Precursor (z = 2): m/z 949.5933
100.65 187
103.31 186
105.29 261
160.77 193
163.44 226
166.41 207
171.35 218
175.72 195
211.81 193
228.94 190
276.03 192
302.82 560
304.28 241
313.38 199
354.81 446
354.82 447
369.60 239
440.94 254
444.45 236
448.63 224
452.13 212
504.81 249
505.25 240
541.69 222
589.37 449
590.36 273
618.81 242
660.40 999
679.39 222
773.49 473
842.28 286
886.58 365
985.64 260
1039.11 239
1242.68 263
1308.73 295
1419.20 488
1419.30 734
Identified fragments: 589.37 is b(4) | 660.40 is b(5) | 773.49 is b(6) | 886.58 is b(7) | 985.64 is b(8)
Potential peptides:
1. [+304.2071]-GAVGALLVYDIAK[+304.2071] 90%
Elemental formula: C76[13C]14H150N16[15N]4O23; Precursor mass error: +9.8 ppm; Intensity explained: 22%; Cleavages seen: 5 of 12

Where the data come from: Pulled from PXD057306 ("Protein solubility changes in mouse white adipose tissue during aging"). Biological source: Mus musculus. Tissue fractions run on short SDS gels, in-gel trypsin digestion, 18-plex TMT labeling, pooling, basic pH reverse phase fractionation; nano C18 90 min gradient, Q Exactive HF data-dependent HCD MS/MS. Conditions of this sample: run type: fraction series; material: white adipose tissue; fraction: basic pH reverse phase fraction 12. Enzyme: trypsin. Peptides were fragmented with HCD and the spectra were recorded on Q Exactive HF.